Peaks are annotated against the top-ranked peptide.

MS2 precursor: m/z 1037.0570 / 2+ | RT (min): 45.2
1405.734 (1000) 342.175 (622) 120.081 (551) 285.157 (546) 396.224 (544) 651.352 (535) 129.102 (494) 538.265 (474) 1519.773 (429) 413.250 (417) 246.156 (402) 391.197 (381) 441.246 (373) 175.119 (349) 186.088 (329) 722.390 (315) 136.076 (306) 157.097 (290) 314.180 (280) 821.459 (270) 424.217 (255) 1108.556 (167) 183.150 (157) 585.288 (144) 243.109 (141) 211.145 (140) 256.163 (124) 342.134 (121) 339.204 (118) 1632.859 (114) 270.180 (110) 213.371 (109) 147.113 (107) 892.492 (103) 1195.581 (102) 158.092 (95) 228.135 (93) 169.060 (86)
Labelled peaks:
- F immonium, 120.081
- a2, 129.102
- y1, 147.113
- b2, 157.097
- internal GQ-CO, 158.092
- internal PL-CO, 183.150
- internal GQ, 186.088
- internal PL, 211.145
- internal IN, 228.135
- internal GQG, 243.109
- internal GVI, 270.180
- b3, 285.157
- a4, 314.180
- b4, 342.175
- y3, 391.197
- a5, 413.250
- b5-NH3, 424.217
- b5, 441.246
- y4, 538.265
- internal PLSSEA, 585.288
- y5, 651.352
- y6, 722.390
- y7, 821.459
- y8, 892.492
- y10, 1108.556
- y11, 1195.581
- y13, 1405.734
- y14, 1519.773
- y15, 1632.859
Likeliest peptide: VGQGVINPLSSEAVALFFN(-nh3)K, probability 0.75

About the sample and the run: Derived from Corallium rubrum. The study characterises the proteins of the organic matrix of the two calcite biominerals of the Mediterranean red coral, the axial skeleton and the sclerites, to understand octocoral biomineralization and its evolution. Pooled axial skeleton and sclerite material was decalcified and split into acid-soluble and acid-insoluble organic matrix fractions, each analysed once by LC-MS/MS. Conditions of this sample: material: axial skeleton; extract: insoluble organic matrix (acetic acid insoluble); setting: aquarium-cultured colonies, 18 °C seawater. The proteins underwent trypsin digestion. Instrument used: Q Exactive HF.